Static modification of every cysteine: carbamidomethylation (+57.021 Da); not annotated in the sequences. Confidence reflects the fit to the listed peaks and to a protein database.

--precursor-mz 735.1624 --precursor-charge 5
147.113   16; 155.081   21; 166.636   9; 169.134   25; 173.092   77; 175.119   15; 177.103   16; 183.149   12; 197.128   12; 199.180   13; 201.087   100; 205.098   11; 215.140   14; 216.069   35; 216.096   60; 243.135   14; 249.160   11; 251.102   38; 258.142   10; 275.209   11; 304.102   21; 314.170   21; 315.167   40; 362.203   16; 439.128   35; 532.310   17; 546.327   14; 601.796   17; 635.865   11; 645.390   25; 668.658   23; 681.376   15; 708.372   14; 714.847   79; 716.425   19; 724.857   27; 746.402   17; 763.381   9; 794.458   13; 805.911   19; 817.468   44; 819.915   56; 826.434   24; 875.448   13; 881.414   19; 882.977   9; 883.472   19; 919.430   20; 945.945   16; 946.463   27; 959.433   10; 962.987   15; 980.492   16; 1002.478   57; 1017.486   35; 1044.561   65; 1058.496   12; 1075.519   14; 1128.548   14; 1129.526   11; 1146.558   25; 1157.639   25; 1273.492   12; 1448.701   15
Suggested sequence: GRPEPGRPEPEPEPLPVCTQPFSHYGQALCLR
P(correct): 90%
Other candidates: none close
Precursor mass error: -0.5 ppm
Precursor neutral mass: 3670.776 Da
Marked peaks:
175.119	y1
601.796	b11 2+
714.847	b13 2+
724.857	y12 2+
763.381	b14 2+
819.915	b15 2+
919.430	y15 2+
980.492	y8
1017.486	y17 2+
1075.519	b29 3+
1448.701	y12

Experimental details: Sample from Bos taurus. Sample conditions: material: anterior pituitary; treatment: high plane of nutrition; time: 21 weeks of age. Protease used: trypsin. Spectra were recorded on Q Exactive HF using HCD fragmentation.